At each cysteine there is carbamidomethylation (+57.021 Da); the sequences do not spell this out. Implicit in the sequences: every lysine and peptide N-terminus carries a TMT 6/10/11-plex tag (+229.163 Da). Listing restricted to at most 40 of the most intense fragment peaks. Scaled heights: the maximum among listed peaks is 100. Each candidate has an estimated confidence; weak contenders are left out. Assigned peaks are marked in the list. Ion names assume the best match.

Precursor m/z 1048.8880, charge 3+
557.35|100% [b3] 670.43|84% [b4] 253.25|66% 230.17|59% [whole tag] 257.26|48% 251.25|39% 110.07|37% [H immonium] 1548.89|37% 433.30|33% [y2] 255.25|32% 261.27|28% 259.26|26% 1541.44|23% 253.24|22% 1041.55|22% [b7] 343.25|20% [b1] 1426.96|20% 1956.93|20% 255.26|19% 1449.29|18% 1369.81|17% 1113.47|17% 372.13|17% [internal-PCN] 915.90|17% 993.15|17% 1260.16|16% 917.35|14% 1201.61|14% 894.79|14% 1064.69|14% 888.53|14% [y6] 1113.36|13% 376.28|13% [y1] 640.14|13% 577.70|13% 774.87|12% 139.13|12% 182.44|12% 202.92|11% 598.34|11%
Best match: IVDIPCNIMHTNTFLEEINEVGK
Probability correct: 90%
Alternatives: none found
Mods: only the fixed ones
Monoisotopic mass: 3143.6401 Da
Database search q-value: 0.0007
Order taken from the database: V2-D3, P5-N7, I8-E17, I18-V21

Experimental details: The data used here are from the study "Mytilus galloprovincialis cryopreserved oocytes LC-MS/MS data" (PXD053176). In terms of species, the sample is from Mytilus galloprovincialis. The sample: material: oocytes; multiplexed conditions: seawater control, DMSO 1.5 M, ethylene glycol 1.5 M, each cryoprotectant with flash freezing or monitored slow freezing; fraction: 5. Proteolysis: trypsin. Source instrument: LTQ Orbitrap Elite.